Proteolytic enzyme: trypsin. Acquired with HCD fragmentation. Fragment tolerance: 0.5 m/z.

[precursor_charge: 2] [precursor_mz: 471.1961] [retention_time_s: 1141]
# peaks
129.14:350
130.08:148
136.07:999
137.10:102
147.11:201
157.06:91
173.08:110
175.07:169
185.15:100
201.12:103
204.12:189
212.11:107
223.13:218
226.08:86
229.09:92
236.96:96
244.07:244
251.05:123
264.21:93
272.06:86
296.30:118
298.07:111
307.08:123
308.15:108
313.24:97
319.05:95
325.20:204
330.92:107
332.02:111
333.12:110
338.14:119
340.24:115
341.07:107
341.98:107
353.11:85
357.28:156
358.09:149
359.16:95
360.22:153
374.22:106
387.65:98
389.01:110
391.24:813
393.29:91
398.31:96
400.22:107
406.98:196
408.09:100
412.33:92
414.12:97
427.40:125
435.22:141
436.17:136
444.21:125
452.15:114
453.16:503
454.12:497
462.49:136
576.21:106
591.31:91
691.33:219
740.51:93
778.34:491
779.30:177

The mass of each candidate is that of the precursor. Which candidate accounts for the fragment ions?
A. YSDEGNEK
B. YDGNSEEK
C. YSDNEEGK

The answer is C, YSDNEEGK.

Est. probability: 99%
Fragment assignments: 129.14 -> y1-H2O | 147.11 -> y1 | 204.12 -> y2 | 223.13 -> a2 | 251.05 -> b2 | 338.14 -> a3 | 444.21 -> y4-H2O | 462.49 -> p-H2O(2+) | 576.21 -> y5 | 691.33 -> y6 | 778.34 -> y7 | 779.30 -> y7+i